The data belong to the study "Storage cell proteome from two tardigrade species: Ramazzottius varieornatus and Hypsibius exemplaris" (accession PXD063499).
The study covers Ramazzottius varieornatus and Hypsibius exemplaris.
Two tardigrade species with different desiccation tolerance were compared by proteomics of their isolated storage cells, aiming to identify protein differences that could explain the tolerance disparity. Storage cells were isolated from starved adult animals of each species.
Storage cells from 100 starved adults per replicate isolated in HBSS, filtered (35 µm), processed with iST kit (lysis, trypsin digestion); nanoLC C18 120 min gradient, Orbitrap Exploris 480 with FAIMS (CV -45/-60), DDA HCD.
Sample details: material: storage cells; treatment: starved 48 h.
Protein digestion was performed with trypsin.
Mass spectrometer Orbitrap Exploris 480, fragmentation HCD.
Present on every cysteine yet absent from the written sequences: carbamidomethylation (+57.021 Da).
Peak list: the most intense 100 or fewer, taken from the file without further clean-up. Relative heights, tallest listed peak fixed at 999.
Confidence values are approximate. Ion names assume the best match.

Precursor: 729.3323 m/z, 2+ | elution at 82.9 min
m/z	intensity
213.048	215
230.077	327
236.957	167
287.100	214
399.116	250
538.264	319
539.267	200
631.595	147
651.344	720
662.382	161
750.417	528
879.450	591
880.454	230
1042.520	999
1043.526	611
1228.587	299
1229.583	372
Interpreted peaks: 538.26 = y_4, 651.34 = y_5, 750.42 = y_6, 879.45 = y_7, 1042.52 = y_8, 1228.59 = y_10, 230.08 = b_2, 287.10 = b_3, 213.05 = b_2-17, 399.12 = b_4-17, 539.27 = y_4 M+1, 880.45 = y_7 M+1, 1043.53 = y_8 M+1, 1229.58 = y_10 M+1
Top candidate: DNGEYEVIEAYR (prob. 0.99)
PTMs: none | Formula: C63H92N16O24 | Explained intensity: 93% | Protein's organism: Hypsibius exemplaris